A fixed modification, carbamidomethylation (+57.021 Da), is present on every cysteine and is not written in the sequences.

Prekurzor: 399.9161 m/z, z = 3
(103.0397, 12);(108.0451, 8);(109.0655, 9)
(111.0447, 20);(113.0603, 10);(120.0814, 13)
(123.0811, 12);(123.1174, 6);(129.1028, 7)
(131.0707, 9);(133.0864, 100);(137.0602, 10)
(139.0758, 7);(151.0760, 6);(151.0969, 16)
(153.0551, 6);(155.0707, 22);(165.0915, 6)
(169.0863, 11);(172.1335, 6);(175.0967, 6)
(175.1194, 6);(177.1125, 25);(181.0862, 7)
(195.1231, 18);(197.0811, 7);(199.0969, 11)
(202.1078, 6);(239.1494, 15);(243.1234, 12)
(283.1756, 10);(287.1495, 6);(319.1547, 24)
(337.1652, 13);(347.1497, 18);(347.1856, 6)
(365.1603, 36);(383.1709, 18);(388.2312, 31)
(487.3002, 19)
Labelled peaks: 388.2312: y4 | 487.3002: y5 | 175.1194: y1
Putative peptide: NTLVAIVVGVGR - 0.90
Modified residues: none | Molecular formula: C53H96N16O15 | Calculated monoisotopic mass: 1196.7241 Da | Intensity explained: 9% | Cleavages seen: 3 of 11 | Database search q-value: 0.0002 | Protein match: Peptidyl-prolyl cis-trans isomerase FKBP10 (FKBP10, Q96AY3) | Position in protein: 86-97 | Order not fixed by the main ion series: N1-V7, G9-G11

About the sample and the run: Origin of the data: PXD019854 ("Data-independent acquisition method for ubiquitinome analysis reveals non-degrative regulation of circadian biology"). organism=Homo sapiens. Recorded for this sample: strain: U2OS; material: cells; treatment: MG132 (proteasome inhibitor); dose: 10 µM; time: 4 h; medium: DMEM with 10% fetal bovine serum; extract: diGly (K-ε-GG) antibody enrichment; fraction: pool P1. Digestion was done with trypsin. Acquisition details: instrument Q Exactive, fragmentation HCD.